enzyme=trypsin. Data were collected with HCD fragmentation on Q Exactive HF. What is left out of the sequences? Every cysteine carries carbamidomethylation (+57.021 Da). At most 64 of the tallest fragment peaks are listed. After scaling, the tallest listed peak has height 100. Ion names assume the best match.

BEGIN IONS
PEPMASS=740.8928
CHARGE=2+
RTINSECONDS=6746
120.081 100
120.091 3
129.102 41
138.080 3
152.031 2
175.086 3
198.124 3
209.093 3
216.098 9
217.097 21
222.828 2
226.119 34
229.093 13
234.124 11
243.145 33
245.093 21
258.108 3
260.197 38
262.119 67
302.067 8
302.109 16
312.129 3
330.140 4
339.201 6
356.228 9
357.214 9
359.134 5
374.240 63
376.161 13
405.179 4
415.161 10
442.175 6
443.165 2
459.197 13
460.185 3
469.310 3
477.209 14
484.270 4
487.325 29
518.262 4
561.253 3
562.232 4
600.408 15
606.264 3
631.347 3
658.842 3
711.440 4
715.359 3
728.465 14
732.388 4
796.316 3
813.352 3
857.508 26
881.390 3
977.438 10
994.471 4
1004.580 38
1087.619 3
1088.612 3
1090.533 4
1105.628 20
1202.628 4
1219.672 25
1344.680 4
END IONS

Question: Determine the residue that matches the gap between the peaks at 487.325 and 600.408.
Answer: Gap of 113.083 observed, consistent with residue mass 113.084 for leucine or isoleucine (L/I).

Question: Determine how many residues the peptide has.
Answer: Length: 12 residues.

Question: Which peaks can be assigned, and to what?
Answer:
120.08: F immonium
216.10: internal NT
229.09: internal NN
234.12: a2
243.15: internal NK
245.09: b2-NH3
258.11: internal EQ
260.20: y2
262.12: b2
312.13: internal NNT-H2O
330.14: internal NNT
356.23: y6-NH3++
357.21: y3-NH3
359.13: b3-NH3
374.24: y3
376.16: b3
405.18: internal FEQ
459.20: b4-H2O
460.19: b4-NH3
469.31: y4-H2O
477.21: b4
487.33: y4
518.26: internal FEQL
600.41: y5
606.26: b5-H2O
658.84: y11-NH3++
711.44: y6-NH3
728.47: y6
732.39: prec-NH3++
857.51: y7
881.39: b7
977.44: b8-NH3
994.47: b8
1004.58: y8
1087.62: y9-H2O
1088.61: y9-NH3
1090.53: b9-NH3
1105.63: y9
1202.63: y10-NH3
1219.67: y10

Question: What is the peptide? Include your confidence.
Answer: FNNTFEQLINKI, probability 99%

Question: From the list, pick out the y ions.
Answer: y2, y3, y4, y5, y6, y7, y8, y9 and y10.

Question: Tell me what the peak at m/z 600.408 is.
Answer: The peak at m/z 600.408 is the ion y5, which here means the last 5 residues (LINKI), charge 1+.

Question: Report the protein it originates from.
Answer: GTP cyclohydrolase (BSQ49_05915, A0A3Q8CXJ0, Liquorilactobacillus hordei), residues 86 to 97.

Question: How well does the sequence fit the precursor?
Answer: Calculated m/z: 740.8934; error: -0.8 ppm.